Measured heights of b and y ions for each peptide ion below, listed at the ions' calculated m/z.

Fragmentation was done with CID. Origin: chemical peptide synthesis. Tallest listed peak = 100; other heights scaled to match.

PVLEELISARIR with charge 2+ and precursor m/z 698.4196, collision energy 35
197.1284	7	b2
288.2030	16	y2
310.2125	34	b3
358.2323	6	y6++
414.7743	24	y7++
439.2551	49	b4
444.3041	12	y3
479.2956	80	y8++
515.3412	20	y4
543.8170	17	y9++
554.8217	13	b10++
568.2977	70	b5
600.3589	82	y10++
602.3733	70	y5
611.3637	11	b11++
649.8932	49	y11++
681.3818	100	b6
715.4573	45	y6
794.4658	23	b7
828.5414	83	y7
881.4979	9	b8
952.5350	2	b9
957.5840	35	y8
1086.6266	26	y9
1108.6361	46	b10
1199.7107	17	y10
1221.7201	64	b11
1298.7791	1	y11

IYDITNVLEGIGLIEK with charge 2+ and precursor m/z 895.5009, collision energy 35
276.1554	4	y2
277.1547	1	b2
389.2395	6	y3
392.1816	10	b3
429.7502	1	y8++
486.2922	3	y9++
502.3235	9	y4
505.2657	8	b4
535.8264	2	y10++
559.3450	26	y5
606.3134	5	b5
643.3718	2	y12++
672.4291	13	y6
720.3563	6	b6
729.4505	59	y7
757.4272	9	y14++
819.4247	28	b7
858.4931	100	y8
932.5088	25	b8
971.5771	51	y9
1061.5514	18	b9
1070.6456	20	y10
1118.5729	9	b10
1184.6885	30	y11
1231.6569	15	b11
1285.7362	23	y12
1288.6783	9	b12
1398.8203	4	y13
1401.7625	6	b13
1513.8472	12	y14
1514.8464	11	b14
1643.8890	10	b15
1676.9105	1	y15

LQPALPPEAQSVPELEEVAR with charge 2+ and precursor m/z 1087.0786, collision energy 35
339.2027	1	b3
345.2245	1	y3
410.2398	2	b4
474.2671	1	y4
523.3239	27	b5
603.3097	2	y5
620.3766	1	b6
664.3463	1	y12++
716.3937	3	y6
717.4294	1	b7
728.8676	1	y13++
777.3939	1	y14++
825.9203	97	y15++
845.4363	1	y7
846.4720	2	b8
882.4623	5	y16++
917.5091	3	b9
942.4891	47	y8
1030.5366	1	y19++
1041.5575	5	y9
1045.5676	3	b10
1128.5895	8	y10
1132.5997	1	b11
1231.6681	18	b12
1256.6481	6	y11
1327.6852	6	y12
1328.7208	3	b13
1456.7278	1	y13
1457.7634	2	b14
1553.7805	7	y14
1570.8475	1	b15
1650.8334	100	y15
1699.8901	1	b16
1763.9174	3	y16
1828.9327	1	b17
1834.9545	1	y17
1928.0011	1	b18
1932.0073	3	y18
1999.0382	1	b19

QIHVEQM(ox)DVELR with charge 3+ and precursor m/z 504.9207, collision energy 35
175.1190	1	y1
190.1080	1	b3++
209.1264	1	y3++
242.1499	1	b2
258.6606	1	y4++
288.2030	9	y2
304.1635	1	b5++
316.1741	1	y5++
368.1928	4	b6++
379.2088	1	b3
389.6918	9	y6++
417.2456	29	y3
441.7105	11	b7++
453.7211	7	y7++
478.2773	11	b4
499.2240	100	b8++
516.3140	9	y4
518.2424	3	y8++
548.7582	7	b9++
567.7766	2	y9++
607.3198	3	b5
613.2795	5	b10++
631.3409	20	y5
636.3061	3	y10++
669.8215	1	b11++
692.8481	1	y11++
735.3784	3	b6
778.3763	5	y6
882.4138	1	b7
906.4349	1	y7
997.4407	1	b8
1096.5092	1	b9